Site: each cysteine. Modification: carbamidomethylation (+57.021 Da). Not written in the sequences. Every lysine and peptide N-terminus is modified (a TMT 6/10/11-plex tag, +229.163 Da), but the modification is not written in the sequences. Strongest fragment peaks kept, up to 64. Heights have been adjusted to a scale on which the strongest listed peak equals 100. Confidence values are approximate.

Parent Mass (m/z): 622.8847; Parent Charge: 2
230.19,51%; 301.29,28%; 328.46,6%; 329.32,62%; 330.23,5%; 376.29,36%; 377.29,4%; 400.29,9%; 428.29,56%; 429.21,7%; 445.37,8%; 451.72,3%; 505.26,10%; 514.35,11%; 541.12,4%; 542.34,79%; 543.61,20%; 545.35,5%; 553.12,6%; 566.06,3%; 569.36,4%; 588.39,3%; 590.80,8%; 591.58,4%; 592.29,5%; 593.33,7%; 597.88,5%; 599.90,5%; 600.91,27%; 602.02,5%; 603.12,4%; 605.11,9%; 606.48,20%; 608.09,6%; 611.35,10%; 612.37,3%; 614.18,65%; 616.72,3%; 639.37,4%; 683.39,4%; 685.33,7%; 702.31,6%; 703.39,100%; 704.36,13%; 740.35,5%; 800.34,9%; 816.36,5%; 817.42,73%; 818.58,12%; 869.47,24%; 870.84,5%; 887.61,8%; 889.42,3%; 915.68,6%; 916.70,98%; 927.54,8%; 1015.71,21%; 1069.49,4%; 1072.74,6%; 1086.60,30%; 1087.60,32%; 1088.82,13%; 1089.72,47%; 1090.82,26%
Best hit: VVNPTQ[Deamidated]K
Estimated confidence: 0.99
Elemental formula: C50[13C]8H99N11[15N]2O16
Calculated monoisotopic mass: 1243.7542 Da
Matched intensity: 63%
Bonds covered: 6 of 6
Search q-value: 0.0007
Measured neutral mass: 1243.755 Da
Assigned peaks: {"y1+": 376.29, "y2+": 505.26, "y3+": 606.48, "y4+": 703.39, "y5+": 817.42, "y6+": 916.70, "b1+": 329.32, "b2+": 428.29, "b3+": 542.34, "b4+": 639.37, "b5+": 740.35, "b6+": 869.47, "y3-H2O+": 588.39, "y4-H2O+": 685.33, "y5-NH3+": 800.34, "a1+": 301.29, "a2+": 400.29, "a3+": 514.35, "prec-H2O++": 614.18, "y1+ iso1": 377.29, "b2+ iso1": 429.21, "y4+ iso1": 704.36, "y5+ iso1": 818.58}

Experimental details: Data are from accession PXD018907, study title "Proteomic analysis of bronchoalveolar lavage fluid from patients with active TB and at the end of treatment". Derived from Homo sapiens. Sample conditions: material: bronchoalveolar lavage fluid supernatant; mixed groups: active TB pretreatment and end of treatment in one TMT set; extract: albumin and IgG depleted, C18 StageTip fractionated peptides; fraction: fraction 4. Proteins were cut into peptides with trypsin. Mass spectrometer Orbitrap Fusion Lumos, fragmentation CID. Fragments were measured at unit resolution, so match them within 0.5 m/z.